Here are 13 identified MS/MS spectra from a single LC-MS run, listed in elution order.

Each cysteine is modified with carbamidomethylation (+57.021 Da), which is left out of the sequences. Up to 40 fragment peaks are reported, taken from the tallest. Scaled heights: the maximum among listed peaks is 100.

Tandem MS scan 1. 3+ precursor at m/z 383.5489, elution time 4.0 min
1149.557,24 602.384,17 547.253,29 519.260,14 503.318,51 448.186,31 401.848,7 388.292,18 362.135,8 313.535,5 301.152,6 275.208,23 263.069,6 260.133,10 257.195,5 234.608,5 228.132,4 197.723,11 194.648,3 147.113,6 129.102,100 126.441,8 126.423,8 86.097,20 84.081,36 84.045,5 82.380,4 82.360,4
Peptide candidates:
- GKDM(+15.99)VVDIKK	high, 99%
Precursor mass error: -1.9 ppm
Backbone bonds with an ion: 7 of 9
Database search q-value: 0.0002
Ions assigned:
  84.081 immonium K-NH3
  86.097 immonium L/I
  129.102 y1-H2O
  147.113 y1
  194.648 y3^2+
  257.195 y2-H2O
  263.069 DM(+15.99) internal
  275.208 y2
  301.152 b3
  362.135 DM(+15.99)V internal
  388.292 y3
  448.186 b4
  503.318 y4
  519.260 a5
  547.253 b5
  602.384 y5

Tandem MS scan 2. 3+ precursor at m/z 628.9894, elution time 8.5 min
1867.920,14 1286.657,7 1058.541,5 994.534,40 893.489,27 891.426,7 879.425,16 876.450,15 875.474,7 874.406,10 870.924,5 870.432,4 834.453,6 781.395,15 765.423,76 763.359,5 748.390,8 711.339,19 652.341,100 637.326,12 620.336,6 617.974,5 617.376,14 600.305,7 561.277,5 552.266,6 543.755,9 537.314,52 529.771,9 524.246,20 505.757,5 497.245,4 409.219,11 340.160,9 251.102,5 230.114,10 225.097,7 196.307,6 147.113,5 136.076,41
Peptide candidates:
- M(+15.99)AKEISSLQTQVYASGR	fairly high, 85%
Precursor mass error: +2.8 ppm
Backbone bonds with an ion: 4 of 16
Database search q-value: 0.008
Ions assigned:
  136.076 immonium Y
  652.341 y6
  748.390 b13^2+
  763.359 b7
  876.450 b8

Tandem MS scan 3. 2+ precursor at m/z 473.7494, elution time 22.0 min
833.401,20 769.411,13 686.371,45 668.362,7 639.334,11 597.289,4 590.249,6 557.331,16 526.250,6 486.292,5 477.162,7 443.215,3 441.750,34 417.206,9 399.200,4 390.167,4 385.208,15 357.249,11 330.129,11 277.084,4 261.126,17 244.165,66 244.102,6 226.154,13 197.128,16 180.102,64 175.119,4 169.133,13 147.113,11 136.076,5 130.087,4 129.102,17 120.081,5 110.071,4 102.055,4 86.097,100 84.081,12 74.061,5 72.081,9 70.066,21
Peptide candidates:
- LM(+15.99)EAELPK	high, 99%
Precursor mass error: +0.1 ppm
Backbone bonds with an ion: 7 of 7
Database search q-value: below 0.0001
Ions assigned:
  70.066 immonium P
  84.081 immonium K-NH3
  86.097 immonium L/I
  102.055 immonium E
  129.102 y1-H2O
  130.087 y1-NH3
  147.113 y1
  197.128 b2-CH4SO
  226.154 y2-H2O
  244.165 y2
  261.126 b2
  277.084 M(+15.99)E internal
  330.129 EAE internal
  357.249 y3
  385.208 y7-CH4SO^2+
  390.167 b3
  417.206 y7^2+
  441.750 p-CH4SO^2+
  443.215 EAEL internal
  477.162 M(+15.99)EAE internal
  486.292 y4
  526.250 b5-CH4SO
  557.331 y5
  590.249 b5
  639.334 b6-CH4SO
  668.362 y6-H2O
  686.371 y6
  769.411 y7-CH4SO
  833.401 y7

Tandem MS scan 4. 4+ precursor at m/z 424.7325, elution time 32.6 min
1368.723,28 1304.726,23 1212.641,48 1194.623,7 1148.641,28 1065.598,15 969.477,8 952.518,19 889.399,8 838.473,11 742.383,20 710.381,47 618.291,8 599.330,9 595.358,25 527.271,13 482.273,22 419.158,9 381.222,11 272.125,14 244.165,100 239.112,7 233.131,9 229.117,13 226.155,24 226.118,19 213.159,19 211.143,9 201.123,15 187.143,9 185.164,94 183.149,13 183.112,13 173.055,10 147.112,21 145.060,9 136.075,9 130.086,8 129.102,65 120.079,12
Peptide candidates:
- VLDGVM(+15.99)LNKDITHPK	high, 99%
Precursor mass error: -1.0 ppm
Backbone bonds with an ion: 12 of 14
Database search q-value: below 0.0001
Ions assigned:
  129.102 y1-H2O
  130.086 y1-NH3
  145.060 DG-CO internal
  147.112 y1
  173.055 DG internal
  185.164 a2
  201.123 LD-CO internal
  213.159 b2
  226.155 y2-H2O
  229.117 LD internal
  233.131 y4-NH3^2+
  239.112 TH internal
  244.165 y2
  272.125 DGV internal
  381.222 y3
  419.158 DGVM(+15.99) internal
  482.273 y4
  595.358 y5
  710.381 y6
  742.383 y13^2+
  838.473 y7
  952.518 y8
  1065.598 y9
  1148.641 y10-CH4SO
  1194.623 y10-H2O
  1212.641 y10
  1304.726 y12-CH4SO
  1368.723 y12

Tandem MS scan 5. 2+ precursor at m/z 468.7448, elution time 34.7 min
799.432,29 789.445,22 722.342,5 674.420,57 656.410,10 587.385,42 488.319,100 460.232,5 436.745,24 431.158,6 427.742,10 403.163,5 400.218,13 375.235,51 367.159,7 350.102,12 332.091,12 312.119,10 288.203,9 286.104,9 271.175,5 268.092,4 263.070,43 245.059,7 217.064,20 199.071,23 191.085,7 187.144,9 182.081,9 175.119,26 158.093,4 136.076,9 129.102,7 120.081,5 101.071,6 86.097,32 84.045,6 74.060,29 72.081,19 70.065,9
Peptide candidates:
- M(+15.99)DSVLSLR	high, 99%
Precursor mass error: +0.5 ppm
Backbone bonds with an ion: 7 of 7
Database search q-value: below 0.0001
Ions assigned:
  72.081 immonium V
  86.097 immonium L/I
  158.093 y1-NH3
  175.119 y1
  199.071 b2-CH4SO
  245.059 b2-H2O
  263.070 b2
  271.175 y2-NH3
  286.104 b3-CH4SO
  288.203 y2
  332.091 b3-H2O
  350.102 b3
  375.235 y3
  431.158 b4-H2O
  436.745 p-CH4SO^2+
  460.232 p-NH3^2+
  488.319 y4
  587.385 y5
  656.410 y6-H2O
  674.420 y6
  789.445 y7

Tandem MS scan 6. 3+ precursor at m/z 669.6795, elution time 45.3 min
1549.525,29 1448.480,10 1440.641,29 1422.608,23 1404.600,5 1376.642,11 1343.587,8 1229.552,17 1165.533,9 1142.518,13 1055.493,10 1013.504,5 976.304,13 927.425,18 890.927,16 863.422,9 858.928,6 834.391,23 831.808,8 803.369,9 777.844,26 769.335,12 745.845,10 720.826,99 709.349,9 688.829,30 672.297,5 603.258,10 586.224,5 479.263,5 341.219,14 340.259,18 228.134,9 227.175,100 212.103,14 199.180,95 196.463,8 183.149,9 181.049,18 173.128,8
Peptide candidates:
- ILILNPNSSQSMTEGM(+15.99)KK	high, 99%
Precursor mass error: -0.5 ppm
Backbone bonds with an ion: 11 of 17
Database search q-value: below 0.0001
Ions assigned:
  199.180 a2
  212.103 NP internal
  227.175 b2
  228.134 LN internal
  340.259 b3
  341.219 ILN internal
  479.263 y4
  672.297 y12^2+
  688.829 y13-CH4SO^2+
  709.349 y6
  720.826 y13^2+
  745.845 y14-CH4SO^2+
  769.335 y14-NH3^2+
  777.844 y14^2+
  834.391 y15^2+
  858.928 y16-CH4SO^2+
  863.422 y8-CH4SO
  890.927 y16^2+
  927.425 y8
  1055.493 y9
  1142.518 y10
  1229.552 y11
  1343.587 y12
  1376.642 y13-CH4SO
  1440.641 y13

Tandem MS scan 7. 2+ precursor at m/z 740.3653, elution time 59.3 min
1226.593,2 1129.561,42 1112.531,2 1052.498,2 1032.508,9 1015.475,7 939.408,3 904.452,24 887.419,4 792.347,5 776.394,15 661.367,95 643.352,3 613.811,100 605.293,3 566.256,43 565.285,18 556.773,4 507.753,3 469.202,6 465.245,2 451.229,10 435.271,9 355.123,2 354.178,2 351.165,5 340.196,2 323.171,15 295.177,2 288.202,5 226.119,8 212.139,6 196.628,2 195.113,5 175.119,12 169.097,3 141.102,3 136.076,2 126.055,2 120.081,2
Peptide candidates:
- (-17.03)-QAAPPQQDPEFLR	high, 99%
Precursor mass error: +0.4 ppm
Backbone bonds with an ion: 9 of 12
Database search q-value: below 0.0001
Ions assigned:
  120.081 immonium F
  141.102 AP-CO internal
  169.097 AP internal
  175.119 y1
  195.113 PP internal
  226.119 a3
  288.202 y2
  323.171 a4
  351.165 b4
  354.178 PQQ internal
  435.271 y3
  451.229 PPQQ internal
  469.202 PQQD internal
  507.753 y8-H2O^2+
  556.773 y9-NH3^2+
  565.285 y9^2+
  566.256 PPQQD internal
  605.293 y10-NH3^2+
  613.811 y10^2+
  643.352 y5-H2O
  661.367 y5
  776.394 y6
  887.419 y7-NH3
  904.452 y7
  1015.475 y8-NH3
  1032.508 y8
  1112.531 y9-NH3
  1129.561 y9

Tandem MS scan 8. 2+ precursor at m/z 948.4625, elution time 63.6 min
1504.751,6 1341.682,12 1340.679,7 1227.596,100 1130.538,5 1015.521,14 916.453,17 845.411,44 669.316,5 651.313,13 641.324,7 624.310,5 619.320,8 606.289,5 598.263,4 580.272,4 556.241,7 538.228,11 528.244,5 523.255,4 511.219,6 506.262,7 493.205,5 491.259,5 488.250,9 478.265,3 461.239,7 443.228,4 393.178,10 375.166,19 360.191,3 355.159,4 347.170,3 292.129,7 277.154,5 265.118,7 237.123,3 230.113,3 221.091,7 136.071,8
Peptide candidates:
- YGATYLPDVAPEQGWTK	high, 99%
Precursor mass error: +0.2 ppm
Backbone bonds with an ion: 11 of 16
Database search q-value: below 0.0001
Ions assigned:
  221.091 b2
  230.113 GAT internal
  237.123 TY-CO internal
  265.118 TY internal
  277.154 YL internal
  292.129 b3
  355.159 PEQ internal
  375.166 b4-H2O
  393.178 b4
  491.259 y4
  528.244 a5
  538.228 b5-H2O
  556.241 b5
  598.263 PEQGW internal
  619.320 y5
  641.324 a6
  651.313 b6-H2O
  669.316 b6
  845.411 y7
  916.453 y8
  1015.521 y9
  1130.538 y10
  1227.596 y11
  1340.679 y12

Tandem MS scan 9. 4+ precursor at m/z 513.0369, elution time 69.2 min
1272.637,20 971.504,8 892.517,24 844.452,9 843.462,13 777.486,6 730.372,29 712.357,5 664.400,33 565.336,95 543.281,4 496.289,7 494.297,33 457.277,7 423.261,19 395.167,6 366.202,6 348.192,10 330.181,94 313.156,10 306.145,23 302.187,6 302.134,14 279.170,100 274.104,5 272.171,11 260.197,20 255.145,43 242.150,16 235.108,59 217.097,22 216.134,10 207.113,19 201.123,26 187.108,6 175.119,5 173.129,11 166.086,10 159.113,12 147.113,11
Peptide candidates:
- SKLQSGELQSVDLVAAYLK	high, 99%
Precursor mass error: +1.5 ppm
Backbone bonds with an ion: 14 of 18
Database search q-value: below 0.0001
Ions assigned:
  147.113 y1
  216.134 b2
  242.150 VAA internal
  260.197 y2
  274.104 SGE internal
  302.134 SVD internal
  306.145 AAY internal
  348.192 AYL internal
  423.261 y3
  457.277 b4
  494.297 y4
  496.289 y9^2+
  565.336 y5
  664.400 y6
  712.357 b7-H2O
  730.372 b7
  777.486 y7
  843.462 b8
  892.517 y8
  971.504 b9
  1272.637 b12

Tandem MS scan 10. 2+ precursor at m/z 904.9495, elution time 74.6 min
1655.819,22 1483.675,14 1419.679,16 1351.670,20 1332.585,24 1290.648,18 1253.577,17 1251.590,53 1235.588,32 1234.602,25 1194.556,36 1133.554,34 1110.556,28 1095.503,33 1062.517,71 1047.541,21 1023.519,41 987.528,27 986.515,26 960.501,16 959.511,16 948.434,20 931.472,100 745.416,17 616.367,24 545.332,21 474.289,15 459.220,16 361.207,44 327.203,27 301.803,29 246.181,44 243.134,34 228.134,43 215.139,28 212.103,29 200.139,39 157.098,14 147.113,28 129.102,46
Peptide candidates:
- NLVEGWSPEGM(+15.99)IVSFK	fairly high, 90%
Precursor mass error: +1.6 ppm
Backbone bonds with an ion: 5 of 15
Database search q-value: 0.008
Ions assigned:
  129.102 y1-H2O
  147.113 y1
  200.139 a2
  228.134 b2
  327.203 b3
  1023.519 y9
  1110.556 y10
Another precursor seems to contribute: LEEEGKDFFVGVQTAMGEEAAIDVK, charge 3, m/z 904.77; its peaks: b2 243.134, y2 246.181, y3 361.207, y4 474.289, y5 545.332, y6 616.367, y9 931.472, b8 948.434, y10 1062.517, b9 1095.503, y11 1133.554, y12 1234.602, b11 1251.590

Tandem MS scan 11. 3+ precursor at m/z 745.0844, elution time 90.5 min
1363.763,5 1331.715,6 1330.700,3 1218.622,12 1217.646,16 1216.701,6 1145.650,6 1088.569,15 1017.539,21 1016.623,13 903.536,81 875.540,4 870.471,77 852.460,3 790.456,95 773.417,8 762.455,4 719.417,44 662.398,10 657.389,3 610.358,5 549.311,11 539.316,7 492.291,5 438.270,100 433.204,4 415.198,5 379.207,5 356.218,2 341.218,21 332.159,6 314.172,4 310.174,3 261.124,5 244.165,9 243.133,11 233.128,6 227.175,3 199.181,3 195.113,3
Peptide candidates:
- HAAVLGLGALIEAFPYATPPPK	high, 99%
Precursor mass error: +0.3 ppm
Backbone bonds with an ion: 17 of 21
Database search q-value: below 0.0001
Ions assigned:
  195.113 PP internal
  199.181 LI-CO internal
  227.175 LI internal
  233.128 PY-CO internal
  243.133 IE internal
  244.165 y2
  261.124 PY internal
  314.172 IEA internal
  332.159 PYA internal
  341.218 y3
  356.218 LIE internal
  379.207 b4
  433.204 PYAT internal
  438.270 y4
  492.291 b5
  539.316 y5
  549.311 b6
  610.358 y6
  662.398 b7
  719.417 b8
  762.455 a9
  773.417 y7
  790.456 b9
  852.460 y8-H2O
  870.471 y8
  875.540 a10
  903.536 b10
  1016.623 b11
  1017.539 y9
  1088.569 y10
  1216.701 b13
  1330.700 y12
  1363.763 b14

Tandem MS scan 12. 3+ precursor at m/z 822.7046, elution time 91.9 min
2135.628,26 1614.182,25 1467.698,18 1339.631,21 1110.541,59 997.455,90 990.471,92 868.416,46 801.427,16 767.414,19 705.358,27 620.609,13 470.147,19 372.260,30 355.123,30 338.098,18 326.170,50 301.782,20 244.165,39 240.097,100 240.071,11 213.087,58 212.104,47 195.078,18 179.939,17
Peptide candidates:
- EQDDPDLWEDLLEYSMDKPK	fairly high, 90%
Precursor mass error: -1.0 ppm
Backbone bonds with an ion: 7 of 19
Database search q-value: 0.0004
Ions assigned:
  213.087 DP internal
  240.097 b2-H2O
  244.165 y2
  326.170 PDL internal
  355.123 b3-H2O
  372.260 y3
  470.147 b4-H2O
  705.358 y6
  868.416 y7
  997.455 y8
  1110.541 y9
  1467.698 y12

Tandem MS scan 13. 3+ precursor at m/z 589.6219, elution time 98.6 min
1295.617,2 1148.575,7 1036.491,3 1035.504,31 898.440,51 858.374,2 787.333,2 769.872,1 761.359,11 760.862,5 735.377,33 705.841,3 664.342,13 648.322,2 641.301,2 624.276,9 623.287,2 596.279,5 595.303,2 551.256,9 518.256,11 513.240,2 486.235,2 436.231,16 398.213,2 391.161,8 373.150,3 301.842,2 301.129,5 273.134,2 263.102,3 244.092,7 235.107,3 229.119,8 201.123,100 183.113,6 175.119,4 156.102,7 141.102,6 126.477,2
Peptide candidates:
- DIQDFIHYAIDNFR	high, 99%
Precursor mass error: +0.8 ppm
Backbone bonds with an ion: 11 of 13
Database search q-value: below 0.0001
Ions assigned:
  175.119 y1
  201.123 a2
  229.119 b2
  235.107 YA internal
  244.092 QD internal
  263.102 DF internal
  273.134 HY-CO internal
  301.129 HY internal
  391.161 QDF internal
  436.231 y3
  518.256 y8^2+
  551.256 y4
  648.322 y10^2+
  664.342 y5
  705.841 y11^2+
  735.377 y6
  760.862 y12-H2O^2+
  761.359 y12-NH3^2+
  769.872 y12^2+
  898.440 y7
  1035.504 y8
  1148.575 y9

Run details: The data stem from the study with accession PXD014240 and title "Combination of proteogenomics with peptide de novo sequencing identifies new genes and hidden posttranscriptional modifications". The sample was obtained from Sordaria macrospora. The sample: strain: R19027 (wild type); genotype: wild type; genome: PRJNA391581; material: mycelium; time: 7 days; medium: BMM liquid medium; method: trypsin digestion, pH 8. Enzyme used for proteolysis: trypsin.